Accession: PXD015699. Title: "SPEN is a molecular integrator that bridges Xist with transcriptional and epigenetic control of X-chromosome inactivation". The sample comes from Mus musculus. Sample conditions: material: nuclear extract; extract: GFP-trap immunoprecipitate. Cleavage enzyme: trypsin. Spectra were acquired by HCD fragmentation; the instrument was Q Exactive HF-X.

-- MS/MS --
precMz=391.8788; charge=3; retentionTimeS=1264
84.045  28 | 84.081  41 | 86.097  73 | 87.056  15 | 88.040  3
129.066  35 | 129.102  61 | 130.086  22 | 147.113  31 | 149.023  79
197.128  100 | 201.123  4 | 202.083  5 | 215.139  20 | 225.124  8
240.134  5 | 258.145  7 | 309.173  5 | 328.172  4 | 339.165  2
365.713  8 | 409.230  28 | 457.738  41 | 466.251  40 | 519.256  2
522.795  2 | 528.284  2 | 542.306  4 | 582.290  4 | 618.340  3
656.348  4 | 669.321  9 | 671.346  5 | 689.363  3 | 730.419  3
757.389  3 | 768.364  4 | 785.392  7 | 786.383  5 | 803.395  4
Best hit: EINSLRGQEK
Probability correct: 99%
Not ruled out: -
Modifications: none
Error: -0.3 ppm
Source protein: E3 SUMO-protein ligase RanBP2 (Ranbp2, Q9ERU9)
Organism: Mus musculus
Residues the ladder does not order: R6-E9
Fragment matches:
imm(L/I): 86.097
y1-H2O: 129.102
y8-NH3^2+: 457.738
imm(K-NH3): 84.081
y8^2+: 466.251
y1: 147.113
imm(E-H2O): 84.045
y7^2+: 409.230
y1-NH3: 130.086
a2: 215.139
imm(N): 87.056
b2-H2O: 225.124
y6^2+: 365.713
y2-H2O: 258.145
y5^2+: 309.173
y6: 730.419
b3-H2O: 339.165
y9^2+: 522.795